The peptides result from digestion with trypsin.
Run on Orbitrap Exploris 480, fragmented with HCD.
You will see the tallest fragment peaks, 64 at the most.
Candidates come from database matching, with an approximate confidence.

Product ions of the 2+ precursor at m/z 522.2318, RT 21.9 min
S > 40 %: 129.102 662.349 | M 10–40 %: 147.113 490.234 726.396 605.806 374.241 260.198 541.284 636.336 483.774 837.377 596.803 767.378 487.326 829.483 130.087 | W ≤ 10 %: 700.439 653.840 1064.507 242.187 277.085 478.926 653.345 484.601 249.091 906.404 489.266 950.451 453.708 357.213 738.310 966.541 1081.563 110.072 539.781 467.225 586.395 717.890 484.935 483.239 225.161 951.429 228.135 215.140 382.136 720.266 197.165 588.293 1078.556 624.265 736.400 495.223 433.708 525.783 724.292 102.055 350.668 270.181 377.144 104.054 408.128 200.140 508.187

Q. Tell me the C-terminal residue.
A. Lysine (K)

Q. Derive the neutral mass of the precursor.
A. In daltons, 1042.449, from (m/z − 1.00728) × 2.

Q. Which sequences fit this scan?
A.
#1 M[Oxidation]EMFDNIK [very strong]

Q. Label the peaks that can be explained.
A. {"immonium E": 102.055, "immonium M": 104.054, "y1-H2O": 129.102, "y1-NH3": 130.087, "y1": 147.113, "a2": 249.091, "y2": 260.198, "b2": 277.085, "y3-NH3": 357.213, "y3": 374.241, "b3": 408.128, "y4": 489.266, "precursor-CH4SO++": 490.234, "y5": 636.336, "b6-CH4SO": 720.266, "y6": 767.378}
Likely interfering peptide: LKIEDHENVLNLK/3 at m/z 522.30, with b2 242.187, y4 487.326, y5 586.395, y6 700.439, b6 736.400, y7 829.483, y8 966.541, b9 1078.556, y9 1081.563